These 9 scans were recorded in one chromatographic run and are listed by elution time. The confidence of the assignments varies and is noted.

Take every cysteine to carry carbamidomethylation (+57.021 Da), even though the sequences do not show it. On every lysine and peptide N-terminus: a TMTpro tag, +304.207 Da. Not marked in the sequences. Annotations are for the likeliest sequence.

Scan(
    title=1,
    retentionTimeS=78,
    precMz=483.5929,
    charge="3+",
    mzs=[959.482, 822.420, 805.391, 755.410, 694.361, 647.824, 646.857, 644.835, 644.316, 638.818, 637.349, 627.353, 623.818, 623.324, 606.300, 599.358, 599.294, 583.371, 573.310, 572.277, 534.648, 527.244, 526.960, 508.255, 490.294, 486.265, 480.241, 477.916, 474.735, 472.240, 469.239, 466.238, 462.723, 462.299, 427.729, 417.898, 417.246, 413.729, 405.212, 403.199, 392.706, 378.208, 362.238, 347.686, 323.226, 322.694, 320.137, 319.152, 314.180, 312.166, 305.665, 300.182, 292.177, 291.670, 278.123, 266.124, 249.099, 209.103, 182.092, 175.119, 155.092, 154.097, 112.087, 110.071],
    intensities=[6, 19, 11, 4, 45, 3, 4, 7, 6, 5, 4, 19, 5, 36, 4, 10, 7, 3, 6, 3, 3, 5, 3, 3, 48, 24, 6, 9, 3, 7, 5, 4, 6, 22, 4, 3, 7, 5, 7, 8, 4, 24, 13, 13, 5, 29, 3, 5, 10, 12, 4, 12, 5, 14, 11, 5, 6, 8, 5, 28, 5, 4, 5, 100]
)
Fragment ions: 175.12 -> y1 +R, 417.25 -> y3 +LE, 486.27 -> y4 +S[Dehydrated], 623.32 -> y5 +H, 312.17 -> y5 2+, 694.36 -> y6 +A, 347.69 -> y6 2+, 822.42 -> y7 +Q, 959.48 -> y8 +H, 480.24 -> y8 2+, 362.24 -> b1 +G, 490.29 -> b2 +Q, 627.35 -> b3 +H, 314.18 -> b3 2+, 755.41 -> b4 +Q, 378.21 -> b4 2+, 413.73 -> b5 2+ +A, 573.31 -> b8 2+ +HS[Dehydrated]L, 469.24 -> y4-NH3, 606.30 -> y5-NH3, 805.39 -> y7-NH3, 403.20 -> y7-NH3 2+, 305.67 -> b3-NH3 2+, 405.21 -> b5-NH3 2+, 508.26 -> b7-NH3 2+, 462.30 -> a2, 599.36 -> a3, 477.92 -> parent-NH3 3+, 209.10 -> int(AH), 266.12 -> int(QH), 278.12 -> int(AHS[Dehydrated]), 110.07 -> imm H, 112.09 -> imm R-NH3
Proposed peptide: GQHQAHS[Dehydrated]LER, probable, 90%
Mass error: -2.5 ppm
Residues the ladder does not order: none

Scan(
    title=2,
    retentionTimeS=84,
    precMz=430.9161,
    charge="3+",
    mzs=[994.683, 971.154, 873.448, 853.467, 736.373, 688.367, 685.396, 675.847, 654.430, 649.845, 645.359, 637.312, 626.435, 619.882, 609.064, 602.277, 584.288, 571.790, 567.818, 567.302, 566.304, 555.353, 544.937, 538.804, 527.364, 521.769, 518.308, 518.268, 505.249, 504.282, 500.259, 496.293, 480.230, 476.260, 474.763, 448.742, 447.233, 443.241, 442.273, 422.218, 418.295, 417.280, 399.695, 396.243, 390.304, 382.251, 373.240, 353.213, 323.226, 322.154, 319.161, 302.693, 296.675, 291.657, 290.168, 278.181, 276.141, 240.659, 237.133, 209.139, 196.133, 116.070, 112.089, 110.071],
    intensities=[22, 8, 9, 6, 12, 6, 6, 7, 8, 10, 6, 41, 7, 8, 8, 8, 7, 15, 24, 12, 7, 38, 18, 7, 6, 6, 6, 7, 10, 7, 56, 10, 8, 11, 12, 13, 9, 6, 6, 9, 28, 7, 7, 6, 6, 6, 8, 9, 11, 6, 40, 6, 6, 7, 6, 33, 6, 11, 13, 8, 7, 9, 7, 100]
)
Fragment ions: 443.24 -> y5, 500.26 -> y6 +G, 637.31 -> y7 +H, 319.16 -> y7 2+, 736.37 -> y8 +V, 873.45 -> y9 +H, 418.30 -> b1 +L, 555.35 -> b2 +H, 278.18 -> b2 2+, 654.43 -> b3 +V, 396.24 -> b4 2+ +H, 390.30 -> a1, 527.36 -> a2, 626.44 -> a3, 209.14 -> int(HV-CO), 237.13 -> int(HV), 110.07 -> imm H
Proposed peptide: LHVHGGGGPR, probable, 95%
Mass error: -1.0 ppm
Termini: one end was not made by the enzyme
Residues the ladder does not order: G6-R10

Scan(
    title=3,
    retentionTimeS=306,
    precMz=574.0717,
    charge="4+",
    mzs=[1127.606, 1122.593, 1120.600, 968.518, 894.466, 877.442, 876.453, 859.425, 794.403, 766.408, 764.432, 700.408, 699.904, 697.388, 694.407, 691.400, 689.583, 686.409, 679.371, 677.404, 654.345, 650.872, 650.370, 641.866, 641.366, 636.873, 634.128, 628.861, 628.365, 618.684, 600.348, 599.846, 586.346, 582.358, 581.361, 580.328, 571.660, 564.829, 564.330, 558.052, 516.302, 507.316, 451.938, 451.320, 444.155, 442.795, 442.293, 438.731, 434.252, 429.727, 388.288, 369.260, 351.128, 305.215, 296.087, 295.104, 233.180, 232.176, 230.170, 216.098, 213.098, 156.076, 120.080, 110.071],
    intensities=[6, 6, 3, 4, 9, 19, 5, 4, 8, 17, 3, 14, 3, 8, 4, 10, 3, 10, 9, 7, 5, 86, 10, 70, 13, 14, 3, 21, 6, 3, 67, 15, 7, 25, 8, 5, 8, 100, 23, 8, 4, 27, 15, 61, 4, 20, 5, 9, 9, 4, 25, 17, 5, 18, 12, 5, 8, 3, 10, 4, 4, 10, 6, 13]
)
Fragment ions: 451.32 -> y1 +K, 582.36 -> y2 +M, 697.39 -> y3 +D, 766.41 -> y4 +S[Dehydrated], 894.47 -> y5 +Q, 369.26 -> b1 2+ +K, 442.80 -> b2 2+ +F, 507.32 -> b3 2+ +E, 564.83 -> b4 2+ +D, 600.35 -> b5 2+ +A, 650.87 -> b6 2+ +T, 700.41 -> b7 2+ +V, 764.43 -> b8 2+ +Q, 679.37 -> y3-H2O, 876.45 -> y5-H2O, 877.44 -> y5-NH3, 438.73 -> y5-H2O 2+, 641.87 -> b6-H2O 2+, 691.40 -> b7-H2O 2+, 444.16 -> int(QS[Dehydrated]DM), 120.08 -> imm F, 305.22 -> cleaved tag
Proposed peptide: KFEDATVQS[Dehydrated]DMK, likely, 65%; else KFEDATVQSD[Dehydrated]MK, unlikely, 25%
Localization is not certain.

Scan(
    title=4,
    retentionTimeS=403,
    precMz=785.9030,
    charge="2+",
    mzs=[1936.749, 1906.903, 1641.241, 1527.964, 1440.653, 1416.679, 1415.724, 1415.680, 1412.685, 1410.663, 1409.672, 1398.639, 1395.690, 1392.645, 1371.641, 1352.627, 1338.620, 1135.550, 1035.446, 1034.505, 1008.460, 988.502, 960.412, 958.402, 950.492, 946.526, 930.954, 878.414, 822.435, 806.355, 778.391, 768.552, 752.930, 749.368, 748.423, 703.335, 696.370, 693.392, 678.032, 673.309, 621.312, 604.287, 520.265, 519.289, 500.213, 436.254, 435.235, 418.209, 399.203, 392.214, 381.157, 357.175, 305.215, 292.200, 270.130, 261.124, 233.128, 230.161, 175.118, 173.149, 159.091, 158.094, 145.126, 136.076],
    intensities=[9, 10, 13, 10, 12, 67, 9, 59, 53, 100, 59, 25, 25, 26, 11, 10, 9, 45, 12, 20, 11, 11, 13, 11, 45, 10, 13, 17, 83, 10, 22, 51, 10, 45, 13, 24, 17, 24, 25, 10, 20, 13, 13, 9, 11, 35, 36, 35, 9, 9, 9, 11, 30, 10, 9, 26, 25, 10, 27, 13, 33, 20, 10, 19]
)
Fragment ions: 175.12 -> y1 +R, 435.24 -> y3 +PY, 621.31 -> y4 +W, 749.37 -> y5 +Q, 878.41 -> y6 +E, 1034.51 -> y8 +GV, 1135.55 -> y9 +T, 436.25 -> b1 +M, 693.39 -> b4 +TGV, 822.44 -> b5 +E, 950.49 -> b6 +Q, 158.09 -> y1-NH3, 418.21 -> y3-NH3, 604.29 -> y4-NH3, 519.29 -> b2-H2O, 357.18 -> int(VEQ), 136.08 -> imm Y, 159.09 -> imm W, 305.22 -> cleaved tag
Proposed peptide: MTGVEQWPYR, confident, 99%
Mass error: -1.3 ppm
Termini: one end was not made by the enzyme
Residues the ladder does not order: G3-V4, P8-Y9

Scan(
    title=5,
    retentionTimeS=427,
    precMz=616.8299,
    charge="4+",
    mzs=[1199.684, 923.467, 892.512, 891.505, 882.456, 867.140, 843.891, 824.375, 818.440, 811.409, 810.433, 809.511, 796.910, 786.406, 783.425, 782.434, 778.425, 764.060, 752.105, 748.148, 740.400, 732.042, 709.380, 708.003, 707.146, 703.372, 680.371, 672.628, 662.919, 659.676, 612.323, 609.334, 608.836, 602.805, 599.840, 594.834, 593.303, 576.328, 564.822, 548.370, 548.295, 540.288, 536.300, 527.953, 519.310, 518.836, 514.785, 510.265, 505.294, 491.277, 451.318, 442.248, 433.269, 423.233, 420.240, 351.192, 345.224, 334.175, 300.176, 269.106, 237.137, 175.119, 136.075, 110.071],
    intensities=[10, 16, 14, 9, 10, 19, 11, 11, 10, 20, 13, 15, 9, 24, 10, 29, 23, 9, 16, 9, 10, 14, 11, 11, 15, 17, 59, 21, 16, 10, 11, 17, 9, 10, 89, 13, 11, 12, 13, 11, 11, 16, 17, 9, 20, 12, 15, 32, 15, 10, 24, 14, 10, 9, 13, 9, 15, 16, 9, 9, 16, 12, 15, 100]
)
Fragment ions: 175.12 -> y1 +R, 423.23 -> y3 +TF, 510.27 -> y4 +S, 609.33 -> y5 +V, 680.37 -> y6 +A, 811.41 -> y7 +M, 882.46 -> y8 +A, 505.29 -> b2 +AE, 576.33 -> b3 +A, 778.43 -> b5 +TT, 891.51 -> b6 +L, 514.79 -> b7 2+ +H, 599.84 -> b9 2+ +VA, 782.43 -> b13-H2O 2+, 818.44 -> b14-NH3 2+, 612.32 -> parent-NH3 4+, 110.07 -> imm H, 892.51 -> b6 M+1
Proposed peptide: AEATTLHVAPQGTAMAVSTFR isolated at M+1, confident, 99%
Residues the ladder does not order: A1-E2, V8-A9, P10-T13, T19-F20

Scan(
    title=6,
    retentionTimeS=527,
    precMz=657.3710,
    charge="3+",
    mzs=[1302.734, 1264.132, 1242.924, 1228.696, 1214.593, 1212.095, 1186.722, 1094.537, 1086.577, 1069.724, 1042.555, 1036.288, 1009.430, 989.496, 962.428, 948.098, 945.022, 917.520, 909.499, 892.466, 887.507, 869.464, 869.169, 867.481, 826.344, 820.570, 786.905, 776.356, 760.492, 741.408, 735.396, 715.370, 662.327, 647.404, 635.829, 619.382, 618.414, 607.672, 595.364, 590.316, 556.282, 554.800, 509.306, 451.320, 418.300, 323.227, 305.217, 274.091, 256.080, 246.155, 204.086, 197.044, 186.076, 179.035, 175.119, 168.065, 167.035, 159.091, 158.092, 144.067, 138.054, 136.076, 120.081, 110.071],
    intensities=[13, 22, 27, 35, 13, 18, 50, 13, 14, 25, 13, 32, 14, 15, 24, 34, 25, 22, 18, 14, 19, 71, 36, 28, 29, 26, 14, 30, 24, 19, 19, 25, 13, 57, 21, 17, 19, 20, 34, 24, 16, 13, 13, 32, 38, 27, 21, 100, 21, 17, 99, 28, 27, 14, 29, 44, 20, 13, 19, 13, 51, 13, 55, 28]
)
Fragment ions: 175.12 -> y1 +R, 246.16 -> y2 +A, 595.36 -> y5 +HVL, 909.50 -> y8 +QAN[Deamidated], 556.28 -> y10 2+ +SD, 418.30 -> b1 +I, 647.40 -> b3 +TQ, 760.49 -> b4 +L, 158.09 -> y1-NH3, 892.47 -> y8-NH3, 1094.54 -> y10-NH3, 110.07 -> imm H, 305.22 -> cleaved tag
Proposed peptide: ITQLVSDQAN[Deamidated]HVLAR, confident, 98%
Mass error: -0.3 ppm
Residues the ladder does not order: T2-Q3, S6-D7, Q8-N10, H11-L13

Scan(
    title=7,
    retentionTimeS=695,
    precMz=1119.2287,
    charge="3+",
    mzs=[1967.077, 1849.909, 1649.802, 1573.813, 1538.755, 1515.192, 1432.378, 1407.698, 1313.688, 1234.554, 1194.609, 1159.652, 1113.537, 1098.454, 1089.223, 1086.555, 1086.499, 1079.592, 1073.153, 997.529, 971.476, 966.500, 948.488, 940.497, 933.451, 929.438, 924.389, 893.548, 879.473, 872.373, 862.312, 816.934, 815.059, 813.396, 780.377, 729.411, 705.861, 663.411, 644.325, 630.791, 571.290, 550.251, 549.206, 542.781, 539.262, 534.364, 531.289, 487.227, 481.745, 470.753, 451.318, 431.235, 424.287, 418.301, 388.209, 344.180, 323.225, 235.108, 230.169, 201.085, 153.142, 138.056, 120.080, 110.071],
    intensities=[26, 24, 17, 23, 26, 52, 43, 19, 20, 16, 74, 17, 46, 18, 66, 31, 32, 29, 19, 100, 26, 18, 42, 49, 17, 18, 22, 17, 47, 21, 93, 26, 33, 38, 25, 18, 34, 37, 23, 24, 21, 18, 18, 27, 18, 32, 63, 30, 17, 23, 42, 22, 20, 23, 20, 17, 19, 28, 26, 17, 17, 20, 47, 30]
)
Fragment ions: 451.32 -> y1 +K, 729.41 -> y3 +DY, 940.50 -> y6 +PGG, 470.75 -> y6 2+, 997.53 -> y7 +G, 542.78 -> y8 2+ +S, 571.29 -> y9 2+ +G, 418.30 -> b1 +L, 879.47 -> b6, 966.50 -> b7 +S, 1079.59 -> b8 +L, 1194.61 -> b9 +D, 1407.70 -> y12-H2O, 948.49 -> b7-H2O, 1538.76 -> b12-H2O, 1113.54 -> parent-NH3 3+, 120.08 -> imm F
Proposed peptide: LSSAESSLDFSQSSSLLNGGSGPGGDYK, probable, 90%
Mass error: -2.1 ppm
Termini: one end was not made by the enzyme
Residues the ladder does not order: S2-S6, F10-G19, P23-G25, D26-Y27

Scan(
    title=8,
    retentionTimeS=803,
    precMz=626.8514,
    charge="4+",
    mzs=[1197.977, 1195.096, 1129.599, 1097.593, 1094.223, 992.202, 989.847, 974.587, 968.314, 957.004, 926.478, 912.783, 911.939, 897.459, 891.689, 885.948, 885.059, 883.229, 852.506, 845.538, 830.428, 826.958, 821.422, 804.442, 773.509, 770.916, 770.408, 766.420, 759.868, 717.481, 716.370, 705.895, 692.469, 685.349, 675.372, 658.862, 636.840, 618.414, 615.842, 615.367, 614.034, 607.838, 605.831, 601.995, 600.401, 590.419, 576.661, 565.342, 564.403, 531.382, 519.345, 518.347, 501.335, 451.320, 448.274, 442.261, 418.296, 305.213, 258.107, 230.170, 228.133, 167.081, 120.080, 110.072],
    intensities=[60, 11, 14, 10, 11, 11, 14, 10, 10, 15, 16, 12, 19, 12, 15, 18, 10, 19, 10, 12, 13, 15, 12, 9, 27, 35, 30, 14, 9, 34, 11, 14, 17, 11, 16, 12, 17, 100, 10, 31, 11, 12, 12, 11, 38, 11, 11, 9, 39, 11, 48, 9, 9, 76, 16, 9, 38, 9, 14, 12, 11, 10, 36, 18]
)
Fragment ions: 451.32 -> y1 +K, 564.40 -> y2 +L, 692.47 -> y4 +GA, 852.51 -> y5 +C, 716.37 -> y10 2+, 830.43 -> y12 2+ +EV, 418.30 -> b1 +I, 519.35 -> b2 +T, 618.41 -> b3 +V, 717.48 -> b4 +V, 845.54 -> b5 +Q, 974.59 -> b6 +E, 821.42 -> y12-H2O 2+, 885.95 -> y13-NH3 2+, 501.34 -> b2-H2O, 600.40 -> b3-H2O, 590.42 -> a3, 228.13 -> int(VQ), 258.11 -> int(QE), 305.21 -> cleaved tag
Proposed peptide: ITVVQEVDTVEICGALK with a sodium ion in place of a proton (+21.982 Da) (unlocalised), probable, 90%

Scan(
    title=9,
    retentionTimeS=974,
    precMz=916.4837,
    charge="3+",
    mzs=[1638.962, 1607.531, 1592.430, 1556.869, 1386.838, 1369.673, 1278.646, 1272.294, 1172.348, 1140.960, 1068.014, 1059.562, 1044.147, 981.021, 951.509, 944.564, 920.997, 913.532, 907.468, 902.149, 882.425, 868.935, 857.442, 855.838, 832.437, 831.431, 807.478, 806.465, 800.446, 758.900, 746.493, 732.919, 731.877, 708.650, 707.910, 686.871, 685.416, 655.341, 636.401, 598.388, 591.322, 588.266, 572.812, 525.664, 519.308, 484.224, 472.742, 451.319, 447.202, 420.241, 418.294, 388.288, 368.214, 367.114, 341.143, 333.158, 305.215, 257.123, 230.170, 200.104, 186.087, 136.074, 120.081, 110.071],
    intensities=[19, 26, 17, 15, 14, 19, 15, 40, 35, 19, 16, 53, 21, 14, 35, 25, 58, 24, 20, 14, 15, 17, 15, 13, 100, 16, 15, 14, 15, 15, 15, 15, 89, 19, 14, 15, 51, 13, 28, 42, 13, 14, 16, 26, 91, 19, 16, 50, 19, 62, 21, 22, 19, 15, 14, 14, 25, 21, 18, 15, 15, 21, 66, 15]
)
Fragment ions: 451.32 -> y1 +K, 598.39 -> y2 +F, 685.42 -> y3 +S, 800.45 -> y4 +D, 913.53 -> y5 +L, 420.24 -> b1 +N[Deamidated], 519.31 -> b2 +V, 832.44 -> b5 +PTD, 1059.56 -> b7 +IN, 257.12 -> int(ANA), 333.16 -> int(NFA), 120.08 -> imm F, 305.22 -> cleaved tag
Proposed peptide: N[Deamidated]VPTDINFANAVSDALDSFK, probable, 90%
Mass error: -0.7 ppm
Residues the ladder does not order: P3-D5, I6-N7, F8-A15

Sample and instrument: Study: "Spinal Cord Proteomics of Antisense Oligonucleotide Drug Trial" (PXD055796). Source species: Homo sapiens. Recorded for this sample: run type: fraction series; material: spinal cord tissue; extract: high-pH reversed-phase peptide fraction; fraction: 86. Protein cleavage by trypsin. Run on Orbitrap Astral, fragmented with HCD.